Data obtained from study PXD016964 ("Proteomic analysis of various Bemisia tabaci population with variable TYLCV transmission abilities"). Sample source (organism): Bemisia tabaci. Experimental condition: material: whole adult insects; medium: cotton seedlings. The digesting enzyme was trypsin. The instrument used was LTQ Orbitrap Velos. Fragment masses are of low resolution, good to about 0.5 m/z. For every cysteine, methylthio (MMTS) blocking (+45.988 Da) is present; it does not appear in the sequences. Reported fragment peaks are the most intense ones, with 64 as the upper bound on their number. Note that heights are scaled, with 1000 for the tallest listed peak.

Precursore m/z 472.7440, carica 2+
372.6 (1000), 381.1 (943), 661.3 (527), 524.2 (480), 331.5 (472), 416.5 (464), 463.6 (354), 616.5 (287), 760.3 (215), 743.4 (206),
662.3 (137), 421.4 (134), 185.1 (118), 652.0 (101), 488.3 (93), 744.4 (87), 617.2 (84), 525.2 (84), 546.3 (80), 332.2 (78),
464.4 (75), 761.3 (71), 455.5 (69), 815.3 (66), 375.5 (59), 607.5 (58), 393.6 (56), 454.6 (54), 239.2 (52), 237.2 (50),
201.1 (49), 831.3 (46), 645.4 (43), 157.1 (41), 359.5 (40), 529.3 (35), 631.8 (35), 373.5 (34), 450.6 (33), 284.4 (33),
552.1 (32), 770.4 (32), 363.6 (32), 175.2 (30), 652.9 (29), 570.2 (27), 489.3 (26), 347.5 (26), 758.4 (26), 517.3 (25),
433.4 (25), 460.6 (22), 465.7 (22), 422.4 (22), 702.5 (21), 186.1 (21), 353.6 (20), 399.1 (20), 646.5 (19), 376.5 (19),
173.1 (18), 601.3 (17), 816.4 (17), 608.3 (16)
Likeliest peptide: IAVHCTVR
Estimated confidence: 99%
Elemental formula: C39H69N13O10S2; Precursor mass error: +0.3 ppm; Explained intensity: 59%; From protein: Ribosomal protein L11 (BEMITA_LOCUS1930, A0A9P0A229); Location: 79-86; Observed mass: 943.473 Da; Residues the ladder does not order: T6-V7
Explained peaks: y1 = 175.2, b2 = 185.1, y5++ = 331.5, y6++ = 381.1, y7++ = 416.5, b4 = 421.4, b4 13C = 422.4, prec-H2O++ = 463.6, y4 = 524.2, y4 13C = 525.2, b5 = 570.2, y5 = 661.3, y5 13C = 662.3, y6-NH3 = 743.4, y6-NH3 13C = 744.4, y6 = 760.3, y6 13C = 761.3, b7 = 770.4, y7 = 831.3